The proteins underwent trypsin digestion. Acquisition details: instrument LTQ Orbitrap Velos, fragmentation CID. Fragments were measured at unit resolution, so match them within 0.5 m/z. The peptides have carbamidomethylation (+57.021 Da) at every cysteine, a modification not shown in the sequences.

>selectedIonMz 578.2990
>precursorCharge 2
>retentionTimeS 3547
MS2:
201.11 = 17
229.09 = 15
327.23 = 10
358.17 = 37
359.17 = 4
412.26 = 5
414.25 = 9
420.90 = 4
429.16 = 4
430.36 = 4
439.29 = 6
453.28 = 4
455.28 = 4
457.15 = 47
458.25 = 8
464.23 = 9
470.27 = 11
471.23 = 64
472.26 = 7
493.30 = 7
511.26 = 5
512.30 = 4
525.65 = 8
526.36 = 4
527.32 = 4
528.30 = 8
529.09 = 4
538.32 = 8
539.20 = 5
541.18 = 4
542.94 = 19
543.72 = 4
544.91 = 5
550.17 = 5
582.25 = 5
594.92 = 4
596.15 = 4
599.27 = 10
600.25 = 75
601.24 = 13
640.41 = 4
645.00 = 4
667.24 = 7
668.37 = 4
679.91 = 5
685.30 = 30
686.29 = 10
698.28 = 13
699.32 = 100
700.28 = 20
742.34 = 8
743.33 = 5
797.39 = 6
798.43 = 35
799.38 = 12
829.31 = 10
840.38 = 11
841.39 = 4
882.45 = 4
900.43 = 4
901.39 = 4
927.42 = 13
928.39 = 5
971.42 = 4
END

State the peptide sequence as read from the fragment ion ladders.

The neutral mass of the precursor (m/z 578.2990, 2+) is 1154.583 Da.

Reading the y ions from the C-terminus, with water plus a proton (19.018) as the start:
y(n) 327.23: +308.21 = a gap that this step does not resolve
y(n) 414.25: +87.02 = S
y(n) 471.23: +56.98 = G
y(n) 600.25: +129.02 = E
y(n) 699.32: +99.07 = V
y(n) 798.43: +99.11 = V
y(n) 927.42: +128.99 = E
From the final y ion to the whole peptide (MH+): 228.17 = a gap (could be D + L/I, or E + V, or M + P, or N + N, in either order)

b ladder, starting at 1.007 for a proton, read from the N-terminus:
b2 229.09: +228.08 = a gap (could be D + L/I, or E + V, or M + P, or N + N, in either order)
b3 358.17: +129.08 = E
b4 457.15: +98.98 = V
b6 685.30: +228.15 = a gap (could be D + L/I, or E + V, or M + P, or N + N, in either order)
b7 742.34: +57.04 = G
b8 829.31: +86.97 = S
b9 900.43: +71.12 = A
b10 971.42: +70.99 = A
Subtracting water and the last b ion from MH+: 166.16 = a gap that this step does not resolve

Result: [gap 228.08]EVVEGSAA[gap 166.16], incomplete where a mass is shown.

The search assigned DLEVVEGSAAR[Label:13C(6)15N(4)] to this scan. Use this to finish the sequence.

Gap 228.08 -> DL (228.111)
Gap 166.16 -> R[Label:13C(6)15N(4)] (166.109)
Its calculated mass is 1154.581 Da, and the precursor gives 1154.583.

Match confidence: confident
Fragment annotation: a2 201.11; b2 229.09; y3 327.23; b3 358.17; b3 isotope 359.17; y4 414.25; a4 429.16; b4-H2O 439.29; y5-H2O 453.28; b4 457.15; b4 isotope 458.25; y9 2+ 464.23; y5 471.23; y5 isotope 472.26; a5 528.30; b5-H2O 538.32; y6-H2O 582.25; y6 600.25; y6 isotope 601.24; b6-H2O 667.24; b6-H2O isotope 668.37; b6 685.30; b6 isotope 686.29; y7 699.32; y7 isotope 700.28; b7 742.34; b7 isotope 743.33; y8 798.43; y8 isotope 799.38; b8 829.31; b9-H2O 882.45; b9 900.43; y9 927.42; y9 isotope 928.39; b10 971.42